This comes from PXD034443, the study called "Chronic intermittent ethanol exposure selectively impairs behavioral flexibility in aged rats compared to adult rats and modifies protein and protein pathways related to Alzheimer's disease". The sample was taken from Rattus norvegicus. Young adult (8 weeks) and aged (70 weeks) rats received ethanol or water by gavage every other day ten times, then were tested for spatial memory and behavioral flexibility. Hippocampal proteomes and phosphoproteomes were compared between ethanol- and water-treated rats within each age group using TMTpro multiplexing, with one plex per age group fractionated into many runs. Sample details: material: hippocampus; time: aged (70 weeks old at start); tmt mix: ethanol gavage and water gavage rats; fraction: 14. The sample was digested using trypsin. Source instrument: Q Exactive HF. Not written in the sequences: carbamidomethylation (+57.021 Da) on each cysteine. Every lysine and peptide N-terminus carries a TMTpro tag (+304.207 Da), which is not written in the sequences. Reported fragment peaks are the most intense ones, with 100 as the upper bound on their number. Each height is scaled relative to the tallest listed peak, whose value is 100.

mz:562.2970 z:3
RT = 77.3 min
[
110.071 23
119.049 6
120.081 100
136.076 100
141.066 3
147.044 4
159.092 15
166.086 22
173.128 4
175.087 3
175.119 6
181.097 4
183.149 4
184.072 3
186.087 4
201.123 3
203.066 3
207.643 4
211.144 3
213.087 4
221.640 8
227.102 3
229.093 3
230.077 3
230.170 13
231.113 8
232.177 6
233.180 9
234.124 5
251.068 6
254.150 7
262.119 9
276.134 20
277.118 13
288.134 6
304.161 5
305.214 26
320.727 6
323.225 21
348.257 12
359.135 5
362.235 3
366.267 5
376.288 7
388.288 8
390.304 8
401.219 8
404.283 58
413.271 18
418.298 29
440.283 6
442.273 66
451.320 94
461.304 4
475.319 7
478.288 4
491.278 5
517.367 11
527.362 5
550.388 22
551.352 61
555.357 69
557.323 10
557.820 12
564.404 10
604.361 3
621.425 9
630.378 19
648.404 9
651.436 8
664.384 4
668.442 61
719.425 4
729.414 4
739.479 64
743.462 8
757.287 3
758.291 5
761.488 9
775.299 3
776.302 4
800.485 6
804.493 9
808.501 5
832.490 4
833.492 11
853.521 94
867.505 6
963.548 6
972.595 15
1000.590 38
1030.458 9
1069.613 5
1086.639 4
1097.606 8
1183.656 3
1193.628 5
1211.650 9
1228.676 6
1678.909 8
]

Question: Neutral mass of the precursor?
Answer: 1683.869 Da, the result of (m/z minus 1.00728) times 3.

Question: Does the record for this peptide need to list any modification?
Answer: None.

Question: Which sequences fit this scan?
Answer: HILANFNNYQF (99%)

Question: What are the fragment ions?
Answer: 166.086 -> y1, 442.273 -> b1, 221.640 -> b1 2+, 555.357 -> b2, 668.442 -> b3, 739.479 -> b4, 853.521 -> b5, 1000.590 -> b6, 557.820 -> b7 2+, 1228.676 -> b8, 276.134 -> y2-H2O, 277.118 -> y2-NH3, 1097.606 -> b7-NH3, 1211.650 -> b8-NH3, 527.362 -> a2, 972.595 -> a6, 186.087 -> int. AN, 229.093 -> int. NN, 234.124 -> int. NF-CO, 262.119 -> int. NF, 110.071 -> imm. H, 120.081 -> imm. F, 136.076 -> imm. Y, 305.214 -> intact tag

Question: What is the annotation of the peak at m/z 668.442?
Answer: m/z 668.442 is identified as b3, representing the first 3 residues (HIL), charge 1+.

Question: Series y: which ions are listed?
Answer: y1.